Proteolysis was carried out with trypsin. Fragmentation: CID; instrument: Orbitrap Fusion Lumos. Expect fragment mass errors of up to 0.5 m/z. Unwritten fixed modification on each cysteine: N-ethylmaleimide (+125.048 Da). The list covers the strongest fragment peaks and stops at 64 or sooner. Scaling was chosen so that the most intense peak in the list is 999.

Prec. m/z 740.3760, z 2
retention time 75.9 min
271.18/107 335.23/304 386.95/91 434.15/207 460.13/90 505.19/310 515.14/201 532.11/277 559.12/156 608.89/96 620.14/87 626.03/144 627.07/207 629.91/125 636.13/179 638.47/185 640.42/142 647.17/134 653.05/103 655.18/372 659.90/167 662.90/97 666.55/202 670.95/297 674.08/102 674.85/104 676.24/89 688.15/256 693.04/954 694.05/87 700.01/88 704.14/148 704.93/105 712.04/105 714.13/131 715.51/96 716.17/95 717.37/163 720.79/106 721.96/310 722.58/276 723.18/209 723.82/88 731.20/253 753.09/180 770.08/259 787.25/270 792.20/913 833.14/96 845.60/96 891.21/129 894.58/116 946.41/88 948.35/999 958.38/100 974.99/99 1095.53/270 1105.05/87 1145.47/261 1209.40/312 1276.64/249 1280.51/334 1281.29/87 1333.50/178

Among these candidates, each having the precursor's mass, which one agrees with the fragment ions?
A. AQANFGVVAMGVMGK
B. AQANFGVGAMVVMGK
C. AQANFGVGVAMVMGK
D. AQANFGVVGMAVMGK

Best fit: D
Number of matched b and y ions: 18 for A, 16 for B, 17 for C and 21 for D.

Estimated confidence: 0.99
Ion assignments:
* 271.18 = b3+
* 335.23 = y3+
* 434.15 = y4+
* 505.19 = y5+
* 515.14 = b5-NH3+
* 532.11 = b5+
* 636.13 = y6+
* 688.15 = b7+
* 693.04 = y7+
* 694.05 = y7+ isotope
* 731.20 = precursor-H2O++
* 787.25 = b8+
* 792.20 = y8+
* 891.21 = y9+
* 948.35 = y10+
* 958.38 = b10-NH3+
* 1095.53 = y11+
* 1145.47 = b12+
* 1209.40 = y12+
* 1276.64 = b13+
* 1280.51 = y13+
* 1333.50 = b14+